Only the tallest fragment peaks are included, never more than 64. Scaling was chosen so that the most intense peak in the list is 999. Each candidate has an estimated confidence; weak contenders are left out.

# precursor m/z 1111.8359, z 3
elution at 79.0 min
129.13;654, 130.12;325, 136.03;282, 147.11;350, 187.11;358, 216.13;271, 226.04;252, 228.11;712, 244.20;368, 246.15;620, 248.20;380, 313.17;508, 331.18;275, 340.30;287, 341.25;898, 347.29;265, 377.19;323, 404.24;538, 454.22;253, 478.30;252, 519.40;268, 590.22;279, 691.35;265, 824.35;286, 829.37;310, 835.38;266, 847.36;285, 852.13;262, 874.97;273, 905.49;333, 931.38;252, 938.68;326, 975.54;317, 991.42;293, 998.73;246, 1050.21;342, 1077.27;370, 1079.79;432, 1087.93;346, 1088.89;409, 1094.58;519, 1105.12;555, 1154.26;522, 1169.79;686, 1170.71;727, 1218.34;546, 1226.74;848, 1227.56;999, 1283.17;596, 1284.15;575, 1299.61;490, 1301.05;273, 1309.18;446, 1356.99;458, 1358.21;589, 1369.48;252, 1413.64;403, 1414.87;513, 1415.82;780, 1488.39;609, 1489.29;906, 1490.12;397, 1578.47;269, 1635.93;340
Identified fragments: 129.13 y1-18, 136.03 imm(Y), 147.11 y1, 228.11 b3-18, 246.15 b3, 248.20 y2, 331.18 a4, 347.29 y3, 404.24 y4, 478.30 a5, 590.22 y5, 691.35 y6, 874.97 y15(2+), 991.42 y9, 1154.26 y10, 1169.79 y20(2+), 1226.74 y21(2+), 1227.56 b11, 1356.99 y23(2+), 1414.87 y24(2+), 1488.39 y25(2+)
Suggested sequence: SGTIFDNFLMTNDEKHAEEYGNETWGVTK, probability 99%
PTMs: none
Formula: C146H213N37O51S
Share of listed intensity explained: 36%
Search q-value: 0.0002
Order not fixed by the main ion series: S1-T3, N7-F8, M10-T11, N12-E14, K15-E19, G21-E23

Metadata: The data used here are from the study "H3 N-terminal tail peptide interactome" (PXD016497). The sample was prepared from Xenopus laevis. Enzyme: trypsin. Measured on Orbitrap Fusion (HCD). Expect fragment mass errors of up to 0.5 m/z.